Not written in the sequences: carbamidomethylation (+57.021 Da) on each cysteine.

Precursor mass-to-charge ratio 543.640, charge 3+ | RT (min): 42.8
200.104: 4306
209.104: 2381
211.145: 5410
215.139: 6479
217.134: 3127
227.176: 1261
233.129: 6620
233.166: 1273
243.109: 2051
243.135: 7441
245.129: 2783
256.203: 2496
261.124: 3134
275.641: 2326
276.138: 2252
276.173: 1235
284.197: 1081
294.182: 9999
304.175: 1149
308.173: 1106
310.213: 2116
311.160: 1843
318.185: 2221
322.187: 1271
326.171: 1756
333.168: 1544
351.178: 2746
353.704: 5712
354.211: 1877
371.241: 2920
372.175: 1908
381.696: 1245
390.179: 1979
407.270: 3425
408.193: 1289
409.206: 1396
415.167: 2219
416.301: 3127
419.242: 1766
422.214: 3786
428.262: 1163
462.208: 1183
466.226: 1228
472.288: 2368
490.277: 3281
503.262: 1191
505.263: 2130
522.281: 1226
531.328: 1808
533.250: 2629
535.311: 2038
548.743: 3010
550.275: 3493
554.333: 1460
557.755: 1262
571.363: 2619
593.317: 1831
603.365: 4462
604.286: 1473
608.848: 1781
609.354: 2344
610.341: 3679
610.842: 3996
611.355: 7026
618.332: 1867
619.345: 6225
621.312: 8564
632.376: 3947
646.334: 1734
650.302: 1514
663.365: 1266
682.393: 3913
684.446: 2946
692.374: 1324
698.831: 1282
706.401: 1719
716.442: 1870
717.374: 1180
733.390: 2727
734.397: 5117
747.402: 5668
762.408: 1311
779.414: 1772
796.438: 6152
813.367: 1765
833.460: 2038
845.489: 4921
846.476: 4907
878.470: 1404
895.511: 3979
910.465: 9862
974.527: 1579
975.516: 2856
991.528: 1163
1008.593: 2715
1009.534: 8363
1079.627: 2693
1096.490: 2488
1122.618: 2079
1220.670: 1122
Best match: AQNVHAIVNAGFLFK
Chance of being right: 90%
Modifications: none; Elemental formula: C76H117N21O19; Share of listed intensity explained: 36%; Cleavages seen: 11 of 14; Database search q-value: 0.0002; Order not fixed by the main ion series: A1-Q2, N3-V4, F14-K15
Peaks accounted for: 294.18 y_2+, 407.27 y_3+, 554.33 y_4+, 611.36 y_5+, 682.39 y_6+, 796.44 y_7+, 895.51 y_8+, 1008.59 y_9+, 1079.63 y_10+, 608.85 y_11++, 200.10 b_2+, 550.28 b_5+, 275.64 b_5++, 621.31 b_6+, 311.16 b_6++, 734.40 b_7+, 833.46 b_8+, 276.17 y_2-H2O+, 779.41 y_7-NH3+, 533.25 b_5-NH3+, 604.29 b_6-NH3+, 717.37 b_7-NH3+, 733.39 b_14-NH3++, 522.28 a_5+, 593.32 a_6+, 706.40 a_7+, 243.11 int. NAG, 284.20 int. AIV, 308.17 int. VHA, 318.19 int. GFL, 322.19 int. HAI, 351.18 int. NVH, 390.18 int. NAGF, 422.21 int. NVHA, 609.35 y_11++ isotope

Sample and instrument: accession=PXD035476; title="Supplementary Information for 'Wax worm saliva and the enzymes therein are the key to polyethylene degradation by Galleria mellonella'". The sample material stems from Galleria mellonella. The study asks whether wax worm (Galleria mellonella larva) saliva and its enzymes oxidize and depolymerize polyethylene. Saliva proteins were profiled by shotgun proteomics, and fractions from size exclusion and ion exchange chromatography were analysed to narrow down candidate oxidases. Saliva diluted in Tris-Cl/NaCl/DTT/glycerol buffer; tryptic peptides separated on Easy-nLC 1000 with PepMap C18 (15 cm), 60 min gradient; Q Exactive HF, data-dependent top-15 HCD, positive mode; Sequest/Proteome Discoverer search. Experimental condition: material: saliva; time: larva; medium: beeswax. Proteins were cut into peptides with trypsin. Instrument: Q Exactive HF.